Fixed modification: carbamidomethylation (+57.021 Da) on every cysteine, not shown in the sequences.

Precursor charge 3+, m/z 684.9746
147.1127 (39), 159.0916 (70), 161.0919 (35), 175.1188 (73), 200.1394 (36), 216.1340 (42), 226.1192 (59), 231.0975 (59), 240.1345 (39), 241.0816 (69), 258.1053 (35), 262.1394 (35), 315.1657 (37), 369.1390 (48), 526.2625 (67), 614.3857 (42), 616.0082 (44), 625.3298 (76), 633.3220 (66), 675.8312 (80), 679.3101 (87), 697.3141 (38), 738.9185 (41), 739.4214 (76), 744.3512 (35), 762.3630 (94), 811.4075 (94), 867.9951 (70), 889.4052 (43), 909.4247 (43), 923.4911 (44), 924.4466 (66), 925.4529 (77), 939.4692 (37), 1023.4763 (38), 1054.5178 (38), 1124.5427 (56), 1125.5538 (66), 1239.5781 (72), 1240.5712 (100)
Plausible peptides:
1) EEQEKAWENFEENKDK [90%]
Mods: none | Formula: C88H129N23O34 | Error: -2.6 ppm | Explained intensity: 30% | Bond coverage: 6 of 15 | Source protein: Uncharacterized protein (NEMVEDRAFT_v1g248130, A7SYQ0) | Position in protein: 110-125 | Taxon: Nematostella vectensis | Measured neutral mass: 2051.902 Da | Order not shown by the fragments: E1-E8, E12-K14
Peaks accounted for: 147.11 = y1, 159.09 = W immonium, 231.10 = a2, 241.08 = b2-H2O, 262.14 = y2, 369.14 = b3-H2O, 633.32 = y5, 697.31 = b6-H2O, 744.35 = y6-H2O, 762.36 = y6, 889.41 = y14-NH3^2, 909.42 = y7, 1023.48 = y8

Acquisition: The sample originates from Nematostella vectensis. Protein digestion was performed with trypsin. MS instrument: Q Exactive | fragmentation: HCD.